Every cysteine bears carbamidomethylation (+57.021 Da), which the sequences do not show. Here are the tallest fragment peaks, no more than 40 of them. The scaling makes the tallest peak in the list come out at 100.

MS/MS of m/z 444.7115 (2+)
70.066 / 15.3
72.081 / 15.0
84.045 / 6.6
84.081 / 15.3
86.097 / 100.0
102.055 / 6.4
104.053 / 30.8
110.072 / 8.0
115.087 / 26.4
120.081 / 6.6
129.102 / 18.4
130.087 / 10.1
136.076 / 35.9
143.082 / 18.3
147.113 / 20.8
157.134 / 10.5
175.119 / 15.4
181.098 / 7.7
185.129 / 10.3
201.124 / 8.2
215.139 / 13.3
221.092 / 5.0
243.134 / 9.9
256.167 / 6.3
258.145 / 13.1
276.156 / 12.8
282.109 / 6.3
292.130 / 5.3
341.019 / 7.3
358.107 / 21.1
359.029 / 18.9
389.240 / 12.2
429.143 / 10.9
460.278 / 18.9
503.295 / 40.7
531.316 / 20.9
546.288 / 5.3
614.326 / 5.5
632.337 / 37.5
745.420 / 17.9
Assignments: [(86.10, "L/I immonium"), (104.05, "M immonium"), (115.09, "int AA-CO"), (358.11, "b3"), (531.32, "y5"), (147.11, "y1"), (460.28, "y4"), (129.10, "y1-H2O"), (143.08, "int AA"), (84.08, "K-NH3 immonium"), (215.14, "int LE-CO"), (258.15, "y2-H2O"), (276.16, "y2"), (389.24, "y3"), (429.14, "b4"), (157.13, "int AL-CO"), (185.13, "int AL"), (130.09, "y1-NH3"), (243.13, "int LE"), (84.05, "a1"), (102.06, "E immonium"), (256.17, "int AAL")]
Candidate: (pyro)-EDMAALEK
How sure: moderate

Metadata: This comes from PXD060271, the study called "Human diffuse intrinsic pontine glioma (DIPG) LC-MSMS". Sampled organism(s): Homo sapiens. The study examines how H3.3K27M oncohistones drive CREB5/ID1 expression to sustain stem-like states in diffuse intrinsic pontine glioma (DIPG) cells, and how CREB5 works with the chromatin remodeler BRG1. This dataset is an anti-Flag immunoprecipitation mass spectrometry experiment in DIPG cells, comparing a Flag-tagged bait with an empty vector control. The proteins were cleaved with trypsin. Spectra from Q Exactive HF, fragmentation method HCD.